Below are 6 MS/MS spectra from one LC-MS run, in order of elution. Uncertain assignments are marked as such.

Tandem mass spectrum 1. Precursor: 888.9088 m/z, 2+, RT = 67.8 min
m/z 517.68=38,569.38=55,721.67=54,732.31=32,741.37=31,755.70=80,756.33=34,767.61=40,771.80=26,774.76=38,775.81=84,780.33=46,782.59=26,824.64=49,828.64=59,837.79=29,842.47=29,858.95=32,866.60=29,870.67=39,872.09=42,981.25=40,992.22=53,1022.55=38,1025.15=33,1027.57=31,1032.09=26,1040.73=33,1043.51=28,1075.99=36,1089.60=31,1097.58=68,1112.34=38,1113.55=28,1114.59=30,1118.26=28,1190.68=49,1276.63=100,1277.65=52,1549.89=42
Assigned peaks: 569.38 -> y5 | 755.70 -> y6 | 1276.63 -> y10 | 1549.89 -> y12 | 775.81 -> y12^2 | 866.60 -> y7-H2O | 1277.65 -> y10 isotope
Possible identities: {"IISWYDNEWGYSSR as its M+1 isotope": "fair", "IISWYDN(+0.98)EWGYSSR": "speculative"}
Either deamidation, or the instrument picked a heavier isotope.

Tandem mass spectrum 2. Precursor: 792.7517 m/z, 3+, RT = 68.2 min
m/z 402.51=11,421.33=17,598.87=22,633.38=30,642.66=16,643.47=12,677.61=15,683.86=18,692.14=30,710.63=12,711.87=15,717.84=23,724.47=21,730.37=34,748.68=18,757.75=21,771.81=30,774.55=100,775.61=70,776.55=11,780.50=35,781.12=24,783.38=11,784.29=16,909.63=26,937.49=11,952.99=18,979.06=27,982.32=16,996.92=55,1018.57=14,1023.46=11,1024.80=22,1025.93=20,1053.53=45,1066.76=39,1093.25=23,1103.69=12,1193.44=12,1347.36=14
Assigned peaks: nothing assigned
Possible identities: no reliable match

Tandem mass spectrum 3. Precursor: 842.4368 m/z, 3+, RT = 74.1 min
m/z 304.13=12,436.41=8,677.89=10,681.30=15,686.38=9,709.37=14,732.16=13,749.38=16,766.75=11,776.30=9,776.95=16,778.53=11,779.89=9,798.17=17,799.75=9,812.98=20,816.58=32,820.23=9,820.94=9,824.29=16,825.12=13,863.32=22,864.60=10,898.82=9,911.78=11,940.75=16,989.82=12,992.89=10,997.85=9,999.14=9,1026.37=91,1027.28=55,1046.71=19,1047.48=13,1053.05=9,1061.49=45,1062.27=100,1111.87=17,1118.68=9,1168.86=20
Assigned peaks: 864.60 -> y7 | 911.78 -> y17^2 | 997.85 -> y19^2 | 1026.37 -> y20^2 | 1061.49 -> y21^2 | 1168.86 -> y23^2 | 304.13 -> b3 | 1111.87 -> b22^2 | 776.30 -> a9
Possible identities: {"TSDVAGDGTTTATVLAQAIYREGVK as its M+1 isotope": "fair", "TSDVAGDGTTTATVLAQ(+0.98)AIYREGVK": "speculative"}
Either deamidation, or the instrument picked a heavier isotope.
Source protein: Chaperonin GroEL (groEL, A0A7W8E5M3)

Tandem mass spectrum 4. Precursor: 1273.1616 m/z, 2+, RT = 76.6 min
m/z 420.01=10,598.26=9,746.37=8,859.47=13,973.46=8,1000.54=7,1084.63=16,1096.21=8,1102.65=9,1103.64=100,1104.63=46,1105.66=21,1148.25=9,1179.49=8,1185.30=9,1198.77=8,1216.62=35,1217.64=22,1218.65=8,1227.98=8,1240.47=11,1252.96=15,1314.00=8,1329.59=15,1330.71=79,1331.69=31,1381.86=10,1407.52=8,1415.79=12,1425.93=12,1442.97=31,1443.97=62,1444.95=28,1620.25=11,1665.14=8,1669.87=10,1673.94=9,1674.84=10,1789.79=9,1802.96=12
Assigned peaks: 746.37 -> y8 | 859.47 -> y9 | 1103.64 -> y11 | 1216.62 -> y12 | 1330.71 -> y13 | 1443.97 -> y14 | 1673.94 -> y16 | 1802.96 -> y17 | 1102.65 -> b10 | 1329.59 -> b12 | 1442.97 -> b13 | 1084.63 -> b10-H2O | 1669.87 -> b15-NH3 | 1104.63 -> y11 isotope | 1217.64 -> y12 isotope | 1331.69 -> y13 isotope | 1444.95 -> y14 isotope | 1674.84 -> y16 isotope
Possible identities: {"IELSTAQESE(+14.02)INLPFITADASGPK": "speculative", "IELSTAQE(+14.02)SEINLPFITADASGPK": "speculative"}
Localization is not certain.

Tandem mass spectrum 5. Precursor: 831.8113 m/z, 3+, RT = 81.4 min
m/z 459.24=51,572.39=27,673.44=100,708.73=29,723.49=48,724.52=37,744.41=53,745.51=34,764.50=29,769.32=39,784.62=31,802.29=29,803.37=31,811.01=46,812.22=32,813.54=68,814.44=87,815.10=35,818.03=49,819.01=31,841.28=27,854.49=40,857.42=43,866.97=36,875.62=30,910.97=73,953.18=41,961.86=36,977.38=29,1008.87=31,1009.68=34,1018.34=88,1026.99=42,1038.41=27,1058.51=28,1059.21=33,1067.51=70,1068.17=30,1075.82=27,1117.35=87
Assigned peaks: 459.24 -> y4 | 572.39 -> y5 | 673.44 -> y6 | 744.41 -> y7 | 857.42 -> y8 | 875.62 -> b17^2 | 910.97 -> b18^2 | 961.86 -> b19^2 | 1018.34 -> b20^2 | 1067.51 -> b21^2 | 1117.35 -> b22^2 | 1058.51 -> b21-H2O^2
Possible identities: {"TAKPLIIIAEDVDGEALATLVVNK": "tentative", "TAKPLVIIAED(+14.02)VDGEALATLVVNK": "speculative", "TAKPLVIIAEDVD(+14.02)GEALATLVVNK": "speculative", "TAKPLVIIAEDVDGE(+14.02)ALATLVVNK": "speculative"}

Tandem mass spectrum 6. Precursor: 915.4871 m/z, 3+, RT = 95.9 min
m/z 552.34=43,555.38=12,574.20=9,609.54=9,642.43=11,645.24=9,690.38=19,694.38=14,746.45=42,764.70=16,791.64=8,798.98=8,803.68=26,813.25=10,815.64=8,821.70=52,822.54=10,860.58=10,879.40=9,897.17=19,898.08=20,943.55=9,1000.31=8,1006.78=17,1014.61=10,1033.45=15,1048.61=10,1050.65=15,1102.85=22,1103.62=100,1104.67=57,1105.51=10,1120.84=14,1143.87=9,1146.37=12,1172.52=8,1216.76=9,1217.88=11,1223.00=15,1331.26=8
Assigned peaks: 574.20 -> y6 | 645.24 -> y7 | 746.45 -> y8 | 1103.62 -> y11 | 552.34 -> y11^2 | 555.38 -> b5 | 642.43 -> b6 | 1172.52 -> b11 | 821.70 -> b15^2 | 943.55 -> b17^2 | 1000.31 -> b18^2 | 1050.65 -> b19^2 | 1143.87 -> b21^2 | 1223.00 -> b23^2 | 1216.76 -> y12 or y23^2 | 1104.67 -> y11 isotope
Possible identities: {"AKIELSTAQE(+14.02)SEINLPFITADASGPK": "speculative", "AKIELSTAQESE(+14.02)INLPFITADASGPK": "speculative"}
Localization is not certain.

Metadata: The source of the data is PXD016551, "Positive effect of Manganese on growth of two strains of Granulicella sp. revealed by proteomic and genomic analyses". Sample origin: Granulicella sp. Cells bead-beaten in TE buffer, cytosolic proteins separated by SDS-PAGE, lanes cut into 10 slices, in-gel trypsin digestion; EASY-nLC II 76 min gradient, LTQ Orbitrap Velos, data-dependent top-20 CID, positive mode. Sample conditions: strain: WH15; genome: CP042596; material: cells (cytosolic protein extract); time: day 4 of growth; medium: PSYL5 medium. Cleaved with trypsin. The measurements used LTQ Orbitrap Velos as the mass spectrometer and CID for fragmentation. Low-resolution MS/MS; allow 0.5 m/z on fragment masses.